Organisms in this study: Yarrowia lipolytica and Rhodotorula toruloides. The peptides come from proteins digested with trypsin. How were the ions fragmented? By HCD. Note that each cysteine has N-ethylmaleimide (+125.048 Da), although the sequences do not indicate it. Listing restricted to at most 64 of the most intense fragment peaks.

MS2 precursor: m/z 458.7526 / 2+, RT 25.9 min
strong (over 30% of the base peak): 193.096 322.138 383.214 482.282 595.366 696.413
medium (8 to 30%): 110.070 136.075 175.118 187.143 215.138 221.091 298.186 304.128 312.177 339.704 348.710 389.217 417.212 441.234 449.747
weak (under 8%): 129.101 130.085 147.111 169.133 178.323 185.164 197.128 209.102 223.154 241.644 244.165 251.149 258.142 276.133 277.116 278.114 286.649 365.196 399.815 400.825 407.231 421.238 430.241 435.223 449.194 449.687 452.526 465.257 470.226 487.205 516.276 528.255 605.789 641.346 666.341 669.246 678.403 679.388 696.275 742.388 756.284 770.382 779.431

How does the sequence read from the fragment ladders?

The precursor is at m/z 458.7526, its charge is 2+, and its neutral mass is 915.491 Da.

y ladder as read from the C-terminus, with water plus a proton (19.018) as the base:
y1 175.118: +156.100 = R
y2 312.177: +137.059 = H
y3 383.214: +71.037 = A
y4 482.282: +99.068 = V
y5 595.366: +113.084 = L/I
y6 696.413: +101.047 = T
Delta mass, final y ion to intact peptide (MH+): 220.08 = tentatively G + Y, order unknown

Series: b; read from: N-terminus; start: a proton (1.007):
b2 221.091: +220.084 = tentatively G + Y, order unknown
b3 322.138: +101.047 = T
b4 435.223: +113.085 = L/I
b 742.388: +307.165 = an unresolved gap
From the last b ion up to MH+ less water: 156.10 = R

Partial sequence: <220.084>TLVAHR. L = Leu or Ile.

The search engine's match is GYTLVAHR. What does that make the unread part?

- GY: calculated 220.085, observed 220.084
Its calculated mass is 915.493 Da, and the precursor gives 915.491.

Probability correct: 99%
Fragment matches:
ion	m/z
y1 +R	175.118
y2 +H	312.177
y3 +A	383.214
y4 +V	482.282
y4²⁺	241.644
y5 +L	595.366
y5²⁺	298.186
y6 +T	696.413
y6²⁺	348.710
y7²⁺ +Y	430.241
b2 +GY	221.091
b3 +T	322.138
b4 +L	435.223
b7 +VAH	742.388
y4-NH3	465.257
y6-H2O	678.403
y6-NH3	679.388
y6-H2O²⁺	339.704
y7-H2O²⁺	421.238
b3-H2O	304.128
b4-H2O	417.212
b5-H2O	516.276
a2	193.096
a4	407.231
parent-H2O²⁺	449.747
int TL-CO	187.143
int TL-H2O	197.128
int AH	209.102
int TL	215.138
imm. H	110.070
imm. Y	136.075